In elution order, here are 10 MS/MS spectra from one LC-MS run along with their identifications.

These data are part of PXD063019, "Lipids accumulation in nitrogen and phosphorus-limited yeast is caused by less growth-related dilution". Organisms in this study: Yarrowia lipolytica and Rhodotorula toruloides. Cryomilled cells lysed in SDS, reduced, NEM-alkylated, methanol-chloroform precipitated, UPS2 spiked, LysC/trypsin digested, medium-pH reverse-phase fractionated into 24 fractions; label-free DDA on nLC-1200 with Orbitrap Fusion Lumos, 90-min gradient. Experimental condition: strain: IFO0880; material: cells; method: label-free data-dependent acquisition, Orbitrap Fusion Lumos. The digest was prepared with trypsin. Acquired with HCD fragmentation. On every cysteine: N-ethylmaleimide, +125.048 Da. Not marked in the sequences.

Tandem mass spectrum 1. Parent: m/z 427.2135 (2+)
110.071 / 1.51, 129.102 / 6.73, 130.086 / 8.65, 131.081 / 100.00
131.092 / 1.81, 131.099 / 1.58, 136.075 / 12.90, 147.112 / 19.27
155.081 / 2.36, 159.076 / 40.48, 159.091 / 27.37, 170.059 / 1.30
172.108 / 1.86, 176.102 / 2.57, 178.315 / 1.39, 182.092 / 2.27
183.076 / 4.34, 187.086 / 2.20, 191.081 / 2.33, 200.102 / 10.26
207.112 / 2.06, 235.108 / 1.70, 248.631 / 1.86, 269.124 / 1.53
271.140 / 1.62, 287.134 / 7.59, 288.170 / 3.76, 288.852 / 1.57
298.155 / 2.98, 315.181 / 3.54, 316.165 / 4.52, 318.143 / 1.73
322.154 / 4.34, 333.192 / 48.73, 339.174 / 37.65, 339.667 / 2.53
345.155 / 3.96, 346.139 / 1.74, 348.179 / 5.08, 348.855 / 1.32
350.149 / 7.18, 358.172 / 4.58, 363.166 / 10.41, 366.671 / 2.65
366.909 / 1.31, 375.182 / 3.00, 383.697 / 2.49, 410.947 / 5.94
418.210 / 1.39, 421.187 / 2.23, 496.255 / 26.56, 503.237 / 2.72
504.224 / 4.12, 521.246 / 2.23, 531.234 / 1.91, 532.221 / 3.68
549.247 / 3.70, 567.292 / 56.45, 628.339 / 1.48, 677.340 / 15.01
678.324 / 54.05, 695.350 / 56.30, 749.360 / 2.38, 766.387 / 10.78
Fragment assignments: a2 = 131.081, y4 = 567.292, y5 = 695.350, y5-NH3 = 678.324, y2 = 333.192, b2 = 159.076, imm. W = 159.091, y3 = 496.255, y1 = 147.112, imm. Y = 136.075, y6 = 766.387, int QAY = 363.166, int AQ = 200.102, y1-NH3 = 130.086, b3 = 287.134, int YW = 350.149, y1-H2O = 129.102, y5++ = 348.179, b4 = 358.172, y2-NH3 = 316.165, int YW-CO = 322.154, int QAYW = 549.247, y2-H2O = 315.181, y6-NH3++ = 375.182, y5-NH3++ = 339.667, y6++ = 383.697, y6-NH3 = 749.360, int AYW = 421.187, int AY-CO = 207.112, int AQ-CO = 172.108, int AY = 235.108, int AQA = 271.140, b3-H2O = 269.124, parent-H2O++ = 418.210
Proposed peptide: SAQAYWK
Match confidence: 0.99
Competing matches: -
Order not fixed by the main ion series: none

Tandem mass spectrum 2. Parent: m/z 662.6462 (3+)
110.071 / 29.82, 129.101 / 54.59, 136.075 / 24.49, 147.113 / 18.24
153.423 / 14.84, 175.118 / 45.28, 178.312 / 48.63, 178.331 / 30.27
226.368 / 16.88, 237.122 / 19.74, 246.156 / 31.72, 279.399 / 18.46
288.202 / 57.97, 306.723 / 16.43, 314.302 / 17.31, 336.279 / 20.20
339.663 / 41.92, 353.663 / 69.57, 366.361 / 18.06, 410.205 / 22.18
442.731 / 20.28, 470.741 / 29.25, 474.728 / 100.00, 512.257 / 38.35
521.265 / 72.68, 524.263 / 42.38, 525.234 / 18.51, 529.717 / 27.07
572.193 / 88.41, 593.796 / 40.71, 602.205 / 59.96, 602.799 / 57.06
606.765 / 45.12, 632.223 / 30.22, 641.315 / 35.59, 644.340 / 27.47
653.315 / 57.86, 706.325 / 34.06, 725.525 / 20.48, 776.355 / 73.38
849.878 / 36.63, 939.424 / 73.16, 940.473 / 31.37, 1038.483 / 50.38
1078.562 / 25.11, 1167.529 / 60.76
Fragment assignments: b7++ = 474.728, y7 = 776.355, y8 = 939.424, b5++ = 353.663, y10 = 1167.529, y2 = 288.202, y9 = 1038.483, y1 = 175.118, b8++ = 524.263, b14++ = 849.878, parent-CH4SO+++ = 641.315, b5 = 706.325, imm. H = 110.071, imm. Y = 136.075, b6++ = 410.205
Proposed peptide: RHM[+15.9949]QHIEVYGSDNDLR
Match confidence: 0.90
Competing matches: -
Order not fixed by the main ion series: R1-H5, G10-D14

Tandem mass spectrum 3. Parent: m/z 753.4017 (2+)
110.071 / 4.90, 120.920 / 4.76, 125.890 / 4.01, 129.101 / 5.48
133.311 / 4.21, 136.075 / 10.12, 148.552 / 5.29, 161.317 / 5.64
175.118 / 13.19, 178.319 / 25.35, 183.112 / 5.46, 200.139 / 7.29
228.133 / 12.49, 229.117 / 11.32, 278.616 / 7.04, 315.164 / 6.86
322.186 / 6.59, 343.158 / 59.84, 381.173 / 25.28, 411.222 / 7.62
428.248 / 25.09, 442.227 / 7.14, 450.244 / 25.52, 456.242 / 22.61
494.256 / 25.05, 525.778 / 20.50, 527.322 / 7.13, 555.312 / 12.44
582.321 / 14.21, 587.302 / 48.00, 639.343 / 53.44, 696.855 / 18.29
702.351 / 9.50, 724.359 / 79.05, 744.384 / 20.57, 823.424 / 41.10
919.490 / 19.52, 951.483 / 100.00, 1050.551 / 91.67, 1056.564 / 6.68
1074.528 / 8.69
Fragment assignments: y7 = 951.483, y8 = 1050.551, y5 = 724.359, b3 = 343.158, y10++ = 639.343, y4 = 587.302, y6 = 823.424, y3 = 450.244, a4 = 428.248, b4 = 456.242, parent-H2O++ = 744.384, y8++ = 525.778, b8 = 919.490, y11++ = 696.855, y9++ = 582.321, y1 = 175.118, int NI = 228.133, b5 = 555.312, b2 = 229.117, int NI-CO = 200.139, int DNIV = 442.227, a3 = 315.164, y2 = 322.186, imm. H = 110.071
Proposed peptide: LDNIVQVHHQFR
Match confidence: 0.99
Competing matches: -
Order not fixed by the main ion series: none

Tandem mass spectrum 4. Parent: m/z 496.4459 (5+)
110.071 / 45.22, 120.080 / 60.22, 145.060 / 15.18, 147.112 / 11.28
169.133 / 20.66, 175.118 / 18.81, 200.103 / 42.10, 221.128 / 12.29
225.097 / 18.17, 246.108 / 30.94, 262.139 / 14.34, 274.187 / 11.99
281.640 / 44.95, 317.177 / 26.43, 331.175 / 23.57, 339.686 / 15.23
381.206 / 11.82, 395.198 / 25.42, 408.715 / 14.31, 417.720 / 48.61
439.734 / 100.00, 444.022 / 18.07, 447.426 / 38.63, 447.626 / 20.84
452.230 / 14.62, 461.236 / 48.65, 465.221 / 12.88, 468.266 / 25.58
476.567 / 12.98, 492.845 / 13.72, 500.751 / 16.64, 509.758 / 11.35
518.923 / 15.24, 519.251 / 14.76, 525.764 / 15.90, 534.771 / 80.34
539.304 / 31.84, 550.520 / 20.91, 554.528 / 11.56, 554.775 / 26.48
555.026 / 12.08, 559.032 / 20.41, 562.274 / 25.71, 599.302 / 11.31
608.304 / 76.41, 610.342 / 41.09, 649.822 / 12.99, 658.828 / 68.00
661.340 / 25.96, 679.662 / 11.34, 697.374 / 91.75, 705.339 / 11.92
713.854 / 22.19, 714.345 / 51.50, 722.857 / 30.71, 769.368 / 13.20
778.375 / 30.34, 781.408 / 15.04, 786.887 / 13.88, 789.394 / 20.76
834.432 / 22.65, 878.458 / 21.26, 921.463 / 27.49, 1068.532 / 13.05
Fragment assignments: y7 = 697.374, y10++ = 534.771, y11++ = 608.304, y12++ = 658.828, imm. F = 120.080, y13-NH3++ = 714.345, y9++ = 461.236, y8++ = 417.720, imm. H = 110.071, int AAG = 200.103, y6 = 610.342, y20^5 = 447.426, y5 = 539.304, b3 = 246.108, y13++ = 722.857, y14-NH3++ = 778.375, y9 = 921.463, int PVNHNV = 661.340, int PVNHN = 562.274, y4 = 468.266, y8 = 834.432, y13-H2O++ = 713.854, y20^5 13C = 447.626, y1 = 175.118, int SH = 225.097, y10-H2O++ = 525.764, b2 = 145.060, y9-H2O++ = 452.230, y8-H2O++ = 408.715, y14++ = 786.887, parent-H2O^5 = 492.845, y10 = 1068.532, y12-H2O++ = 649.822, int VNHN = 465.221, y2 = 274.187, y18+++ = 679.662, y11-H2O++ = 599.302
Proposed peptide: SGTPVNHNVQQTFFSHSAAGHVR
Match confidence: 0.99
Competing matches: -
Order not fixed by the main ion series: S1-G2, P4-V5, N6-V9, G20-H21

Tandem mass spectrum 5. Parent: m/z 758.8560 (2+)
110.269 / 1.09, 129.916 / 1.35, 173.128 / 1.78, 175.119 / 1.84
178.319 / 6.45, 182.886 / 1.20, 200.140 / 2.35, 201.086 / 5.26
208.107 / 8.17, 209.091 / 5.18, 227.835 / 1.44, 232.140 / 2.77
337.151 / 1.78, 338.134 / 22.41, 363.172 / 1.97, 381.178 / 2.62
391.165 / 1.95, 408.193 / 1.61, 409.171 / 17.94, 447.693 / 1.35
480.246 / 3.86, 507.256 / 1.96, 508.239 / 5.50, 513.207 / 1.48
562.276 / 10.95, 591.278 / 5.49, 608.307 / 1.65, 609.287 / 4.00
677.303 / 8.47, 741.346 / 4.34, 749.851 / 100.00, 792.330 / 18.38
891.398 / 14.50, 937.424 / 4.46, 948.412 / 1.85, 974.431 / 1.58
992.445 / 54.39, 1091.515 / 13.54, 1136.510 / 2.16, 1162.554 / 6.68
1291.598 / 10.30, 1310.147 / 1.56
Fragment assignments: parent-H2O++ = 749.851, y9 = 992.445, b3-NH3 = 338.134, y7 = 792.330, b4-NH3 = 409.171, y8 = 891.398, y10 = 1091.515, y5 = 562.276, y12 = 1291.598, y6 = 677.303, b2-H2O = 208.107, y11 = 1162.554, b5-NH3 = 508.239, int EA = 201.086, b2-NH3 = 209.091, b9-H2O = 937.424, b6-NH3 = 609.287, y2 = 232.140, b5-H2O = 507.256, y1 = 175.119, b3-H2O = 337.151, b6-H2O = 608.307, y9-H2O = 974.431
Proposed peptide: QPEAVTVDDAQMGR
Match confidence: 0.99
Competing matches: -
Order not fixed by the main ion series: Q1-P2, A10-M12

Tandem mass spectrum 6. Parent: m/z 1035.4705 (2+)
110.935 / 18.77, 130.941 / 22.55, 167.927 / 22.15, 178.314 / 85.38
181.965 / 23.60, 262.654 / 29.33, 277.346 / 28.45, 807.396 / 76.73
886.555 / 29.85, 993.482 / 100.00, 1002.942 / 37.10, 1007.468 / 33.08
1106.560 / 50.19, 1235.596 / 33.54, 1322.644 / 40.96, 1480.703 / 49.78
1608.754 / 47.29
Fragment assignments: y9 = 993.482, y8 = 807.396, y10 = 1106.560, y14 = 1480.703, y16 = 1608.754, y12 = 1322.644, y11 = 1235.596
Proposed peptide: GETSSGAGTSELWSNGTATTR
Match confidence: 0.90
Competing matches: -
Order not fixed by the main ion series: G1-S5, G6-A7, G8-T9, S14-R21

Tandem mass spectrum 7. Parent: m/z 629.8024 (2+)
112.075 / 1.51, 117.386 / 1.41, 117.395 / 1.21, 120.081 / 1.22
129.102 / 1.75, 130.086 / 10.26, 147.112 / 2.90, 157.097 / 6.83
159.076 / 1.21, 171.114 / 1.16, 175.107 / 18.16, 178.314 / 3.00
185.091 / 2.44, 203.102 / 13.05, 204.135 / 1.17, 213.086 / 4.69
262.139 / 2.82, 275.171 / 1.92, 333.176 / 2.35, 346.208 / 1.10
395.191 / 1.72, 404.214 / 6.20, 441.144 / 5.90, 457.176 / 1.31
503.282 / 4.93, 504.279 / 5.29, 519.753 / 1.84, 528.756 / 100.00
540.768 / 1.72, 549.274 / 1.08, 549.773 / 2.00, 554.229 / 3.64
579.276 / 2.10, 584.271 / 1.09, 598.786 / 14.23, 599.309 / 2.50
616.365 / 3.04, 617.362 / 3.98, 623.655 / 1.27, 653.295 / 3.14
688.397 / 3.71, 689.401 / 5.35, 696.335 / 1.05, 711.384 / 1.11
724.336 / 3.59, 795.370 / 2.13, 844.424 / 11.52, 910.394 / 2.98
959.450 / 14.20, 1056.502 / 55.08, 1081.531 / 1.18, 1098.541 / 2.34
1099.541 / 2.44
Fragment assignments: y9++ = 528.756, y9 = 1056.502, a2 = 175.107, y8 = 959.450, b2 = 203.102, y7 = 844.424, y1-NH3 = 130.086, y4 = 404.214, int PDC = 441.144, y5 = 503.282, int PD = 213.086, int PDCI = 554.229, int PDCIVA = 724.336, int PDCIV = 653.295, y6 = 616.365, y1 = 147.112, y2 = 262.139, b2-H2O = 185.091, y3 = 333.176, y10++ = 579.276, y9-H2O++ = 519.753, y1-H2O = 129.102, int DCI = 457.176, int VA = 171.114
Proposed peptide: TTPDCIVAADK
Match confidence: 0.99
Competing matches: -
Order not fixed by the main ion series: none
Looks chimeric with: TPVHLYQGSNVALGTAAGK, charge 3, m/z 628.67; its peaks: y2 = 204.135, y3 = 275.171, y4 = 346.208, y6 = 504.279, y7 = 617.362, y8 = 688.397, b6 = 711.384

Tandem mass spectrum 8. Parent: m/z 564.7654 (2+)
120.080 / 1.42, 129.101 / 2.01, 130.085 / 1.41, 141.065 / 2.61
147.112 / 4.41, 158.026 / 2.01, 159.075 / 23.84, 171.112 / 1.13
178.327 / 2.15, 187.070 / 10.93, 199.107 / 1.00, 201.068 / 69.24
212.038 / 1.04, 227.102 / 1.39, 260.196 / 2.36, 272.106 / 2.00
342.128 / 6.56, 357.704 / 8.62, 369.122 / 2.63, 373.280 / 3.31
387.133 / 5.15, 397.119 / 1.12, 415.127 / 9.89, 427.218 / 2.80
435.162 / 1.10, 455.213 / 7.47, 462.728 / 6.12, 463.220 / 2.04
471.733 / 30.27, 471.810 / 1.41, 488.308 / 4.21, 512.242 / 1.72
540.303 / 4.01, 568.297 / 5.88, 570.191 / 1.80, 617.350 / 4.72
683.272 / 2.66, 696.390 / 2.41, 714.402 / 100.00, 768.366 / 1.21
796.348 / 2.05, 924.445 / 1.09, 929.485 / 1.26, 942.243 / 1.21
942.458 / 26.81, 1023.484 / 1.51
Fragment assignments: y6 = 714.402, y7++ = 471.733, y7 = 942.458, a2 = 159.075, b2 = 187.070, b3 = 415.127, y6++ = 357.704, int PEDL = 455.213, int PED = 342.128, y7-H2O++ = 462.728, int PEDLL = 568.297, a3 = 387.133, y5 = 617.350, y1 = 147.112, y4 = 488.308, y3 = 373.280, y6-H2O = 696.390, y2 = 260.196, y7-NH3++ = 463.220, y1-H2O = 129.101, y1-NH3 = 130.085, int PE = 227.102, b3-H2O = 397.119, y7-H2O = 924.445, int PE-CO = 199.107
Proposed peptide: DACPEDLLK
Match confidence: 0.99
Competing matches: -
Order not fixed by the main ion series: D1-A2

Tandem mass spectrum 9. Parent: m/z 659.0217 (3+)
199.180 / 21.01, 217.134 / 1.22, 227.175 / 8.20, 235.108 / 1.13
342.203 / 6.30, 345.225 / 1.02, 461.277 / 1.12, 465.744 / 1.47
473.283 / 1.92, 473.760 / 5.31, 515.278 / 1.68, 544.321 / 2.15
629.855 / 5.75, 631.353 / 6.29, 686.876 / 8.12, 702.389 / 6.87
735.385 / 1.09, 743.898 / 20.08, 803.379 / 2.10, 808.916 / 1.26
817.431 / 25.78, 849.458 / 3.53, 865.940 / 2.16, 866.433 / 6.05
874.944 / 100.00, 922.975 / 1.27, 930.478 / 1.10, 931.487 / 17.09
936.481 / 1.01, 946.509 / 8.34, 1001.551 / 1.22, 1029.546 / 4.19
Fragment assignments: y16++ = 874.944, y15++ = 817.431, a2 = 199.180, y14++ = 743.898, y17++ = 931.487, y9 = 946.509, b2 = 227.175, y13++ = 686.876, y7 = 702.389, b3 = 342.203, y6 = 631.353, y16-NH3++ = 866.433, y12++ = 629.855, y9++ = 473.760, b9 = 1029.546, y8 = 849.458, y16-H2O++ = 865.940, y5 = 544.321, y4 = 473.283, b9++ = 515.278, b8++ = 465.744, y17-NH3++ = 922.975, y15-NH3++ = 808.916, a9 = 1001.551, b8 = 930.478, y14-NH3++ = 735.385, y3 = 345.225
Proposed peptide: LLDFNNGRVPFASAQIGR
Match confidence: 0.99
Competing matches: -
Order not fixed by the main ion series: G7-R8, I16-R18

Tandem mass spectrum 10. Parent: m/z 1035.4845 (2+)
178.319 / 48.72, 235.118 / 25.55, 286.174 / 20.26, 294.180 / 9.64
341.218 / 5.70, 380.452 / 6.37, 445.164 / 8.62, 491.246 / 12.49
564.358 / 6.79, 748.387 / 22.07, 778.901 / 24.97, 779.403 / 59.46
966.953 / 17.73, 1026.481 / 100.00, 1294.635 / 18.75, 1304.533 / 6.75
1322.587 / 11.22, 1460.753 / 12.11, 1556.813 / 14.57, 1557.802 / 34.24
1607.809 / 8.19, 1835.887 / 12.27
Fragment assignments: parent-H2O++ = 1026.481, b2 = 235.118, y6 = 748.387, y12 = 1294.635, y17++ = 966.953, y16 = 1835.887, y14-H2O = 1460.753, b12 = 1322.587, y2 = 294.180, b3-H2O = 445.164, y15 = 1607.809
Proposed peptide: HPCEALGPASSFPLDEFK
Match confidence: 0.90
Competing matches: -
Order not fixed by the main ion series: E4-L6, G7-F12, P13-E16, F17-K18